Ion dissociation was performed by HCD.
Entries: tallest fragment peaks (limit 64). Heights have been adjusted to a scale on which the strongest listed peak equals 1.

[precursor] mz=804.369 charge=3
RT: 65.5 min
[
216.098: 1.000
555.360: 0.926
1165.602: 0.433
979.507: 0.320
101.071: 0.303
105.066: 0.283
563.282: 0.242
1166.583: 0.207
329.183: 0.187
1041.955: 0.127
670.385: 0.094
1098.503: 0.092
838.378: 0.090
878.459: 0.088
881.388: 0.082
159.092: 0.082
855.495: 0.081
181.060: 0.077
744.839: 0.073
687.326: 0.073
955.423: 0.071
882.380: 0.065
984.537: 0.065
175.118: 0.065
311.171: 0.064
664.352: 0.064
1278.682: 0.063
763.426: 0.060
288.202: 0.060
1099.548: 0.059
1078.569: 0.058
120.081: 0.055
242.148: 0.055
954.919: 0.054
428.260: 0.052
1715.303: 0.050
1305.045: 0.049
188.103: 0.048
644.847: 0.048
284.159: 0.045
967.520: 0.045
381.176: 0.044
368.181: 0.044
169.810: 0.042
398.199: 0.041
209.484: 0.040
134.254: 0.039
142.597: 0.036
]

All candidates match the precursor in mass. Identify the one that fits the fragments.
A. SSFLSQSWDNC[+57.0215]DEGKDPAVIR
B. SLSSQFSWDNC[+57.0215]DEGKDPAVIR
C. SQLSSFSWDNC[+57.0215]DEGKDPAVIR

Answer C: SQLSSFSWDNC[+57.0215]DEGKDPAVIR.

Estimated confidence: 0.99
Fragment matches: 216.098 b(2) | 555.360 y(5) | 101.071 Imm-Q | 329.183 b(3) | 1041.955 y(18)++ | 670.385 y(6) | 1098.503 y(19)++ | 881.388 y(15)++ | 159.092 Imm-W | 855.495 y(8) | 744.839 y(13)++ | 687.326 y(12)++ | 955.423 y(16)++ isotope | 984.537 y(9) | 175.118 y(1) | 311.171 b(3)-H2O | 288.202 y(2) | 120.081 Imm-F | 242.148 internal-QL | 954.919 y(16)++ | 428.260 y(8)++ | 188.103 a(2) | 967.520 y(9)-NH3 | 398.199 b(4)-H2O